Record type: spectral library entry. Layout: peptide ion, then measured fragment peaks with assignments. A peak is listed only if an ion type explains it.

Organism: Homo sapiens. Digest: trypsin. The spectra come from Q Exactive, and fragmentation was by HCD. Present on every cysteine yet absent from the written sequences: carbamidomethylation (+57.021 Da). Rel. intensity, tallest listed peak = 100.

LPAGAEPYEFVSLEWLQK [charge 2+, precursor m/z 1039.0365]
147.11	23	y1
159.09	89	immonium W
183.15	61	a2
211.14	67	b2
226.12	72	int PAG
257.16	18	y2-H2O
258.14	52	y2-NH3
275.17	15	y2
282.18	14	b3
297.16	100	int PAGA
339.20	20	b4
382.24	37	a5
388.25	23	y3
390.17	41	int EPY
410.24	19	b5
426.19	89	int PAGAE
511.29	19	a6
537.23	16	int PYEF
539.28	71	b6
574.33	39	y4
703.38	48	y5
816.47	14	y6
903.49	50	y7
1002.57	12	y8
1149.62	14	y9
1538.79	79	y12
P(correct): 99%